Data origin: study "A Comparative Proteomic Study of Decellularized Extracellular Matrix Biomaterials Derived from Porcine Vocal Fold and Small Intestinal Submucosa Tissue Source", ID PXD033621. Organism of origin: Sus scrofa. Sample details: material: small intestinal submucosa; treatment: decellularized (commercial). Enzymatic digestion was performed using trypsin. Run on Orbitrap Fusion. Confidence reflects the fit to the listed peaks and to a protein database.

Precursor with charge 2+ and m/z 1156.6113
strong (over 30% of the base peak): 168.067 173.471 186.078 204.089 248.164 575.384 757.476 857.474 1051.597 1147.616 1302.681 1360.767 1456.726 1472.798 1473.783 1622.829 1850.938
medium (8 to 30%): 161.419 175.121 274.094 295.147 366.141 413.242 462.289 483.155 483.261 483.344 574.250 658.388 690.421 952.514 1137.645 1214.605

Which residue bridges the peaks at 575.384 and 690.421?
The interval measures 115.037 and matches aspartate (D), residue mass 115.027.

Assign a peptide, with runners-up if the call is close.
1. LAVEADLQGLHNVFDDLTLTK (0.99)

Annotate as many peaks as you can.
1472.798 -> y13, 1147.616 -> b11, 1302.681 -> y11, 1622.829 -> b15, 857.474 -> y15²⁺, 1850.938 -> b17, 248.164 -> y2, 575.384 -> y5, 1051.597 -> y9, 952.514 -> y8, 413.242 -> b4, 462.289 -> y4, 690.421 -> y6

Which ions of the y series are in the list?
y2, y4, y5, y6, y8, y9, y11, y13 and y15.

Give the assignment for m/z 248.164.
The peak at m/z 248.164 is the ion y2, which here means the last 2 residues (TK), charge 1+.